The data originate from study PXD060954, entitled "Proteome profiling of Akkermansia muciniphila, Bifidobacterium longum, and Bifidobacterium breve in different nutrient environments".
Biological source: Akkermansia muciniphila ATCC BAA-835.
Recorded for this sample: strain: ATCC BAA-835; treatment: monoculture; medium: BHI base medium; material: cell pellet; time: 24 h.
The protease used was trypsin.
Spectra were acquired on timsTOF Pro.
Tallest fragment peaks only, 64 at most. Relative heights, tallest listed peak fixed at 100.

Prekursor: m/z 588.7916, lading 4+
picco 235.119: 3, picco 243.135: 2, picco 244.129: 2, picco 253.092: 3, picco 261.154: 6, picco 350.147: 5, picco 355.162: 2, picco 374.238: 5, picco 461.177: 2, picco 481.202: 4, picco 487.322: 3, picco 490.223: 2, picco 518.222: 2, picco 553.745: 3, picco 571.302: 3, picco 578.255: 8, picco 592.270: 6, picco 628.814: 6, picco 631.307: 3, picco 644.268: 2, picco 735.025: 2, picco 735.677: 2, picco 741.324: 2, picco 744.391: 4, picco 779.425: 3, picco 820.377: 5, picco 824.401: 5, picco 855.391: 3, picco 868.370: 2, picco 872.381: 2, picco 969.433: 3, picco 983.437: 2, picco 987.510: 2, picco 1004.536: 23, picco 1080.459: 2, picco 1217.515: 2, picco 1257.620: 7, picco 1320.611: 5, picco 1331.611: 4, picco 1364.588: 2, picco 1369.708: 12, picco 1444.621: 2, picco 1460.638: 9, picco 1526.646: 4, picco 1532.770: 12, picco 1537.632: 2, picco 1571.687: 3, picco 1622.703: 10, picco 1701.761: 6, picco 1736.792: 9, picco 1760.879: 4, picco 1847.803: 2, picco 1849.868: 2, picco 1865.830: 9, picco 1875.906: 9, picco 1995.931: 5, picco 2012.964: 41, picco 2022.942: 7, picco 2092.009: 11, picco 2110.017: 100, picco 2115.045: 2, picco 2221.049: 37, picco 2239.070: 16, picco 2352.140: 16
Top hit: IEPHDLDYLDHPQEYIINK [99%]
Modified residues: none; Chemical formula: C107H158N26O34; Intensity explained: 78%; Cleavages seen: 15 of 18; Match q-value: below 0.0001; Observed mass: 2351.137 Da; Residues whose order the peaks leave open: P12-Q13, E14-Y15, N18-K19
Fragment annotation: y(2)+ = 261.154; y(3)+ = 374.238; y(4)+ = 487.322; y(6)+ = 779.425; y(8)+ = 1004.536; y(9)++ = 571.302; y(10)++ = 628.814; y(11)+ = 1369.708; y(12)+ = 1532.770; y(13)++ = 824.401; y(14)+ = 1760.879; y(15)+ = 1875.906; y(16)+ = 2012.964; y(17)+ = 2110.017; y(18)+ = 2239.070; b(2)+ = 243.135; b(5)+ = 592.270; b(7)+ = 820.377; b(8)+ = 983.437; b(15)+ = 1865.830; b(17)+ = 2092.009; y(2)-NH3+ = 244.129; y(8)-NH3+ = 987.510; y(16)-NH3+ = 1995.931; y(18)-H2O+ = 2221.049; b(15)-H2O+ = 1847.803; p+ = 2352.140; int. PH = 235.119; int. HD = 253.092; int. PHD = 350.147; int. PQE = 355.162; int. HDLD = 481.202; int. PQEY = 518.222; int. PHDLD = 578.255; int. PQEYI = 631.307; int. PQEYII = 744.391